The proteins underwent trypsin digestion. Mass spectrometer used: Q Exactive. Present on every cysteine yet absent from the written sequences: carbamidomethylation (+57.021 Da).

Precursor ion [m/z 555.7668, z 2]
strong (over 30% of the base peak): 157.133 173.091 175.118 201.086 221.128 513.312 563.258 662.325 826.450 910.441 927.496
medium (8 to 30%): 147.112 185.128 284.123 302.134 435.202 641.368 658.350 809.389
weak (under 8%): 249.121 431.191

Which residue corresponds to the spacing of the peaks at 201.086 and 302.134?
The spacing comes out at 101.048. That corresponds to threonine (T), residue mass 101.048.

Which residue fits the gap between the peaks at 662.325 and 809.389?
Observed difference: 147.064. Matching residue: phenylalanine (F). Residue mass: 147.068.

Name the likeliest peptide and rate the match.
AETFVGACQK
Reliability: 0.99

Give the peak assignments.
y5+	563.26
y6+	662.33
b2+	201.09
a2+	173.09
y8+	910.44
int TF-CO	221.13
y7+	809.39
b3-H2O+	284.12
b3+	302.13
y1+	147.11
y3+	435.20
int TF	249.12
b4-H2O+	431.19

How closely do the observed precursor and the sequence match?
We calculate m/z 555.7660, so the error is +1.4 ppm.

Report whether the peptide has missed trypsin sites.
None.

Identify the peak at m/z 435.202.
mz=435.202; ion=y3+; description=the last 3 residues (CQK), charge 1+

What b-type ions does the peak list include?
b2 and b3.